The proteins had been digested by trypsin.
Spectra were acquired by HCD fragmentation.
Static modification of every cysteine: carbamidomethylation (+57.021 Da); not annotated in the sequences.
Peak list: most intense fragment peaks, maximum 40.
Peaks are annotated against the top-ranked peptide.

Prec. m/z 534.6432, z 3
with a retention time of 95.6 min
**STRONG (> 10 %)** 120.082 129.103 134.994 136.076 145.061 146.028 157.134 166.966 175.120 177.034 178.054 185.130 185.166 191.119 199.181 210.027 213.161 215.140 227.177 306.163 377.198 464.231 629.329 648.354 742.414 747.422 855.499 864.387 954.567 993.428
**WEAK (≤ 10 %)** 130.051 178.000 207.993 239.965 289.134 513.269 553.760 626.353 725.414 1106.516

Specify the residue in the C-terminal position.
It is arginine (R).

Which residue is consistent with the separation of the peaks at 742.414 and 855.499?
The residue matching the gap of 113.085 is leucine or isoleucine (L/I), residue mass 113.084.

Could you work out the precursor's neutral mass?
1600.908 Da, calculated as (m/z − 1.00728) × 3.

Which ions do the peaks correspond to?
y1 +R at 175.120, y2 +M at 306.163, y3 +A at 377.198, y4 +S at 464.231, y6 +LA at 648.354, y7 +V at 747.422, b7 at 629.329, b8 +L at 742.414, b9 +L at 855.499, b10 +V at 954.567, y2-17 at 289.134, int SG at 145.061, int LA-28 at 157.134, int LA at 185.130, int LV-28 at 185.166, int LL-28 at 199.181, int LV at 213.161, int LL at 227.177, int PSASGL at 513.269

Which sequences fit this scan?
- KTPSASGLLVLASAMR - 99%

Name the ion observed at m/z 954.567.
The ion b10 gives the peak at m/z 954.567; it corresponds to the first 10 residues (KTPSASGLLV), charge 1+.

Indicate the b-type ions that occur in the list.
b7, b8, b9 and b10.